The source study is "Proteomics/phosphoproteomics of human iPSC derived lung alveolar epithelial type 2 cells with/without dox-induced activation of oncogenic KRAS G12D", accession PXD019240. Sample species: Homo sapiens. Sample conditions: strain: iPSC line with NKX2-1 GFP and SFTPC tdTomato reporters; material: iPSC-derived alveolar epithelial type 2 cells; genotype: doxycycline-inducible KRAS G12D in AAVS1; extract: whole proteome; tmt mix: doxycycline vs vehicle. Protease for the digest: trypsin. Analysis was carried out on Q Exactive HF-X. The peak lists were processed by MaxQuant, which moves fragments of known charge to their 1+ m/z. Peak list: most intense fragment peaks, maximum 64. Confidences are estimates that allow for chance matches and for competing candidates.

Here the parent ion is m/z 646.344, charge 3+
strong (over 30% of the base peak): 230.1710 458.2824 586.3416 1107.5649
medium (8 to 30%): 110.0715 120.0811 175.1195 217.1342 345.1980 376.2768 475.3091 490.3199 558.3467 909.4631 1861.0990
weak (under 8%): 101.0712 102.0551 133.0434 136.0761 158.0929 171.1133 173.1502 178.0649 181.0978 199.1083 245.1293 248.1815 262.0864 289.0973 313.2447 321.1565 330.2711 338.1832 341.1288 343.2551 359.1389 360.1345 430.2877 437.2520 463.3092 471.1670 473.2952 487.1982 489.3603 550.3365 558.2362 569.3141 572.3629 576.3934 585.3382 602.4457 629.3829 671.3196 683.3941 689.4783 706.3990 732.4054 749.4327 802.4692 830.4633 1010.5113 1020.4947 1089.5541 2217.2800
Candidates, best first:
1. (+229.16)-DLQPFPTC(+57.02)QALVYR	confident
Modified residues: a TMT 6/10/11-plex tag on the N-terminus and carbamidomethylation on C8
Formula: C85[13C]4H138N21[15N]O24S
Monoisotopic mass: 1936.0080 Da
Cleavages seen: 12 of 13
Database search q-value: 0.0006
Protein: Ribosome biogenesis protein BOP1 (BOP1, Q14137)
Position in protein: 397-410
Precursor neutral mass: 1936.010 Da
Order not fixed by the main ion series: Q9-A10
Peak labels: immonium Q at 101.0712, immonium F at 120.0811, immonium C(cam) at 133.0434, immonium Y at 136.0761, y1-NH3 at 158.0929, int PT-CO at 171.1133, y1 at 175.1195, int PT-H2O at 181.0978, int PT at 199.1083, int PF-CO at 217.1342, tag ion at 230.1710, int PF at 245.1293, int TC(+57.02) at 262.0864, int C(+57.02)Q at 289.0973, y2-NH3 at 321.1565, y2 at 338.1832, int PTC(+57.02)-H2O at 341.1288, b1 at 345.1980, int PTC(+57.02) at 359.1389, int C(+57.02)QA at 360.1345, a2 at 430.2877, y3 at 437.2520, b2 at 458.2824, int PTC(+57.02)Q at 487.1982, y4 at 550.3365, int PTC(+57.02)QA at 558.2362, a3 at 558.3467, b3-NH3 at 569.3141, b3 at 586.3416, int PTC(+57.02)QAL at 671.3196, b4 at 683.3941, y6-NH3 at 732.4054, y6 at 749.4327, a5 at 802.4692, b5 at 830.4633, y7 at 909.4631, y8 at 1010.5113, y9-H2O at 1089.5541, y9 at 1107.5649